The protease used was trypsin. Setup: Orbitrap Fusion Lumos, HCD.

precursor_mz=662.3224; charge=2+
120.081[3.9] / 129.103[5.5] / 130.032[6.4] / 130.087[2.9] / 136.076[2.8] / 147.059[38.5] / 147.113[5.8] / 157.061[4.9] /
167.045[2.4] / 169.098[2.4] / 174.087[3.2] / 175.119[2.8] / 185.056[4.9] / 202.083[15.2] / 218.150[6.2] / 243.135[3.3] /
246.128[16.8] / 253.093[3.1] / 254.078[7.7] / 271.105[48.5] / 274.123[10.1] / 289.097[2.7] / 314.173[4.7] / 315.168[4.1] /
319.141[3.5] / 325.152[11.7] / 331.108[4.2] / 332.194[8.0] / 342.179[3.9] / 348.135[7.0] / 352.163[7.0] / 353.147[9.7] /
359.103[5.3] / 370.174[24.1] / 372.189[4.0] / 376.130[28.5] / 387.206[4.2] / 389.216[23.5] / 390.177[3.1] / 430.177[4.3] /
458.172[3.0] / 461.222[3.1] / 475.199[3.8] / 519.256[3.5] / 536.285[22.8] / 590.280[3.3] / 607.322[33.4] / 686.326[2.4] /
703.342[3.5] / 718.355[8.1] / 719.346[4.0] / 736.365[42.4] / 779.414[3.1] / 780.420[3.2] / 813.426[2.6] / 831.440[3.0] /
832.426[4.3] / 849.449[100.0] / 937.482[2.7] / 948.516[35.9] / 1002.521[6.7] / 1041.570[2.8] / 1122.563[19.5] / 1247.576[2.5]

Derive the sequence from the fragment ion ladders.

Charge 2+ and m/z 662.3224 put the neutral mass of the precursor at 1322.630 Da.

Here is the y series, read from the C-terminus and starting from water plus a proton (19.018):
y1 147.113: +128.095 = K
y2 218.150: +71.037 = A
y3 332.194: +114.044 = N
y4 389.216: +57.022 = G
y5 536.285: +147.069 = F
y6 607.322: +71.037 = A
y7 736.365: +129.043 = E
y8 849.449: +113.084 = L/I
y9 948.516: +99.067 = V
y? 1122.563: +174.047 = possibly S + S
From the final y ion to the whole peptide (MH+): 201.07 = a gap that could be N + S

b ladder as read from the N-terminus, with a proton (1.007) as the base:
b2 202.083: +201.076 = a gap that could be N + S
b? 376.130: +174.047 = possibly S + S
b? 475.199: +99.069 = V

These singly charged ions give only part of the sequence: [201.076][174.047]VLEAFGNAK. L = Leu or Ile.

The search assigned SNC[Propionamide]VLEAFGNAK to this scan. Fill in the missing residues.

SN weighs 201.075, for the gap of 201.076.
C[Propionamide] weighs 174.046, for the gap of 174.047.
Its calculated mass is 1322.629 Da, and the precursor gives 1322.630.

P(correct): 90%
Peak annotations: Imm-F at 120.081, y1-H2O at 129.103, y1-NH3 at 130.087, y1 at 147.113, a2 at 174.087, b2-NH3 at 185.056, b2 at 202.083, y2 at 218.150, int(LE) at 243.135, int(C[Propionamide]V-CO) at 246.128, int(C[Propionamide]V) at 274.123, int(NC[Propionamide]) at 289.097, int(LEA) at 314.173, y3-NH3 at 315.168, int(FGN) at 319.141, y3 at 332.194, a3 at 348.135, b3-NH3 at 359.103, y4-NH3 at 372.189, b3 at 376.130, int(C[Propionamide]VL) at 387.206, y4 at 389.216, int(AFGN) at 390.177, b4-NH3 at 458.172, b4 at 475.199, y5-NH3 at 519.256, y5 at 536.285, y6 at 607.322, y7-H2O at 718.355, y7-NH3 at 719.346, y7 at 736.365, y8-H2O at 831.440, y8-NH3 at 832.426, y8 at 849.449, y9 at 948.516, y10 at 1122.563